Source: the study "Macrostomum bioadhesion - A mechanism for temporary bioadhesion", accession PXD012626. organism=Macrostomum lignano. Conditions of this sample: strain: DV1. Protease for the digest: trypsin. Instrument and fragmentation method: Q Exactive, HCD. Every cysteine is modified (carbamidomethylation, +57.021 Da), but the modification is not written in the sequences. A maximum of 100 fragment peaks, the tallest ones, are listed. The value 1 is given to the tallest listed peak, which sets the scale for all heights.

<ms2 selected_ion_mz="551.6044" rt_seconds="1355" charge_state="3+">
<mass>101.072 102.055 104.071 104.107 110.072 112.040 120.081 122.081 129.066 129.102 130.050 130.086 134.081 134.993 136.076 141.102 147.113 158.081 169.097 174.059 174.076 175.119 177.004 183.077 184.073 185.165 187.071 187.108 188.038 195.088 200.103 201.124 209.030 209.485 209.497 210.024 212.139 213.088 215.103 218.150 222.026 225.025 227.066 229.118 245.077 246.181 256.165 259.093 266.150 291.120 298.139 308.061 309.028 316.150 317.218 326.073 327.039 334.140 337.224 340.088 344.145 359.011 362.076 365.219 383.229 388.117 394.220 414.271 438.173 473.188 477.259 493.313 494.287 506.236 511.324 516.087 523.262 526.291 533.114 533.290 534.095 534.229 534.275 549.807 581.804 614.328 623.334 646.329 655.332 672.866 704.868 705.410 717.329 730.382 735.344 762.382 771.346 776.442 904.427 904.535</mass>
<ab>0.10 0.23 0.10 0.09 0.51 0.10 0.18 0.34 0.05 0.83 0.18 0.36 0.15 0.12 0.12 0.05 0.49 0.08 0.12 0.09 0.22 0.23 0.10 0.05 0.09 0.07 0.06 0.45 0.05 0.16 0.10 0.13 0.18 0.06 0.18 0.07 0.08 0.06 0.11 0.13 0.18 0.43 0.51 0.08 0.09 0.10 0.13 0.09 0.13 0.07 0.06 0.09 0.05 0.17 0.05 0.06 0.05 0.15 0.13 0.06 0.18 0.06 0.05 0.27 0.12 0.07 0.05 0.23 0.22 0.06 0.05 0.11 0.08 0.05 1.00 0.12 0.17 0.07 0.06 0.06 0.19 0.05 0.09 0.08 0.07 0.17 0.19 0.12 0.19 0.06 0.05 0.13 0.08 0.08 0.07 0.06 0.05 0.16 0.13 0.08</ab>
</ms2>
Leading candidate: [Acetyl]-SDVEEM[Oxidation]KAGHPPAVK
Certainty: confident, 99%
Lower-ranked matches: none in contention
Chemical formula: C70H113N19O25S | Precursor mass error: +2.3 ppm | Cleavages seen: 13 of 14 | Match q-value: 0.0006 | Order not fixed by the main ion series: G9-H10
Fragment assignments: 102.055 [a1]; 110.072 [imm. H]; 129.102 [y1-H2O]; 130.050 [b1]; 130.086 [y1-NH3]; 147.113 [y1]; 227.066 [b2-H2O]; 245.077 [b2]; 246.181 [y2]; 256.165 [y5++]; 266.150 [internal-PPA]; 316.150 [a3]; 317.218 [y3]; 344.145 [b3]; 365.219 [internal-PPAV]; 394.220 [internal-KAGH]; 414.271 [y4]; 473.188 [b4]; 494.287 [y10-CH4SO++]; 511.324 [y5]; 526.291 [y10++]; 581.804 [y11-H2O++]; 623.334 [y12-CH4SO++]; 646.329 [y12-H2O++]; 655.332 [y12++]; 672.866 [y13-CH4SO++]; 704.868 [y13++]; 705.410 [y7]; 730.382 [y14-CH4SO++]; 762.382 [y14++]; 776.442 [y8]; 904.535 [y9]